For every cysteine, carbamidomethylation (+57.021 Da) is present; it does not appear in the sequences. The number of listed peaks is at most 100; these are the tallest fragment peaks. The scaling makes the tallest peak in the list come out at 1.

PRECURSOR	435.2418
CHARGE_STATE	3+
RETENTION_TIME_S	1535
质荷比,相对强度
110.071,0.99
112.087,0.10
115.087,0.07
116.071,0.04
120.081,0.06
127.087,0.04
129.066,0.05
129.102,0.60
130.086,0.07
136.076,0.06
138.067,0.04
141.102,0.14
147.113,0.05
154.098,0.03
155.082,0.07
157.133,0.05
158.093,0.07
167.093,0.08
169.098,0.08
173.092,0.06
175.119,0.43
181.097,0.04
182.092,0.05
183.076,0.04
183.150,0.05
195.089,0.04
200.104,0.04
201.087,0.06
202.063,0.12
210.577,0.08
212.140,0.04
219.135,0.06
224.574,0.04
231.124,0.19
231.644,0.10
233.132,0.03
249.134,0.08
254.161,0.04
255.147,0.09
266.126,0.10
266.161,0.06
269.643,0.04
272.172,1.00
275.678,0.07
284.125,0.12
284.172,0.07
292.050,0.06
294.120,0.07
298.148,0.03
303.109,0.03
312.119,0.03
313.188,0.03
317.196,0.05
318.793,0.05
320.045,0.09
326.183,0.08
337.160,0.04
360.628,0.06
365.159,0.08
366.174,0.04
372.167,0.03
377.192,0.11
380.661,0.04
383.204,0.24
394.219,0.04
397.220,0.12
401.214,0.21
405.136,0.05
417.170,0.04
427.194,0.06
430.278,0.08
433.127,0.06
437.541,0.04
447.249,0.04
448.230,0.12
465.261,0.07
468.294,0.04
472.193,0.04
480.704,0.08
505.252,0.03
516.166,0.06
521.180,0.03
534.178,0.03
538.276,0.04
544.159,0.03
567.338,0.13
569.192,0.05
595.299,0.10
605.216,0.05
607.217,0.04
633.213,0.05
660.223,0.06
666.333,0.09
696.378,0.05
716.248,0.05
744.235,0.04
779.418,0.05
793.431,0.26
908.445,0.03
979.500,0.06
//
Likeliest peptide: KVPADPEHLAAR (0.99)
Chemical formula: C57H94N18O17 | Calculated monoisotopic mass: 1302.7044 Da | Precursor mass error: -0.7 ppm | Matched intensity: 27% | Bonds covered: 7 of 11 | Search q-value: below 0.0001 | Protein: Lambda-crystallin (CRYL1, P14755) | Precursor neutral mass: 1302.704 Da | Order not fixed by the main ion series: K1-P3, A4-D5
Assigned peaks: immonium H (110.07); immonium R-NH3 (112.09); y1-NH3 (158.09); y1 (175.12); internal PAD (284.13); y5(2+) (284.17); y3 (317.20); y7(2+) (397.22); y4 (430.28); y5 (567.34); y6 (696.38); y7 (793.43); y9 (979.50)

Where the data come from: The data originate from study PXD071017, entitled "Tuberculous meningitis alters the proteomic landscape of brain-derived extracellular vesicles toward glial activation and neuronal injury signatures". Sample origin: Oryctolagus cuniculus. Sample conditions: material: brain-derived extracellular vesicles. Digested with trypsin. Mass spectrometer: Orbitrap Exploris 240.